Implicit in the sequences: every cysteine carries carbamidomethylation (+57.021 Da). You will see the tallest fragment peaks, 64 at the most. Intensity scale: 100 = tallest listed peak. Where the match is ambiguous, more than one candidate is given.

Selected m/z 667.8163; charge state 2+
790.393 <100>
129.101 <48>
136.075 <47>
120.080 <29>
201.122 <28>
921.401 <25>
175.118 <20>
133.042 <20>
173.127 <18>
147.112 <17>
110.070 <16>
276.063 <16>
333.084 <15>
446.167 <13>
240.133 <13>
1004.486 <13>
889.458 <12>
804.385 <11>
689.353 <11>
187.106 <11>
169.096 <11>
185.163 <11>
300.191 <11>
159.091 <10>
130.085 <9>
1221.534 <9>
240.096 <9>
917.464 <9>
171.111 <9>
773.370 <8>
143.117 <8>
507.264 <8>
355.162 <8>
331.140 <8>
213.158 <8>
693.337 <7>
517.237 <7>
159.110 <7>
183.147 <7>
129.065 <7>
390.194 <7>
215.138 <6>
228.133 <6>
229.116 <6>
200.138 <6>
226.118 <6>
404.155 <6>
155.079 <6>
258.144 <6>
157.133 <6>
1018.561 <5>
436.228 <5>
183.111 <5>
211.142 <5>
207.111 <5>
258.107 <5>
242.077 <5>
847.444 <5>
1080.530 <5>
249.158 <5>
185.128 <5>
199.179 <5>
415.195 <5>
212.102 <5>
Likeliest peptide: LGCDVPWAFNR
Match confidence: secure, 99%
PTMs: only the fixed ones; Formula: C60H87N17O16S; Intensity explained: 38%; Backbone bonds with an ion: 9 of 10; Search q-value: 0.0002; Neutral mass: 1333.618 Da; Order not fixed by the main ion series: F9-N10
Peak assignments:
ion	m/z
Imm-F	120.080
Imm-C(cam)	133.042
a(2)	143.117
Imm-W	159.091
b(2)	171.111
y(1)	175.118
b(3)	331.140
internal-GCD	333.084
y(3)	436.228
b(4)	446.167
y(4)	507.264
y(5)	693.337
y(6)-NH3	773.370
y(6)	790.393
y(7)	889.458
y(8)	1004.486
y(10)	1221.534

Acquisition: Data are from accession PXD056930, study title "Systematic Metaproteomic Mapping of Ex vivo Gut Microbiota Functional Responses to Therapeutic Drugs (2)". Sample conditions: organism: human gut metagenome; material: feces (ex vivo cultured gut microbiota). Digestion: trypsin. Acquisition details: instrument Orbitrap Exploris 480, fragmentation HCD.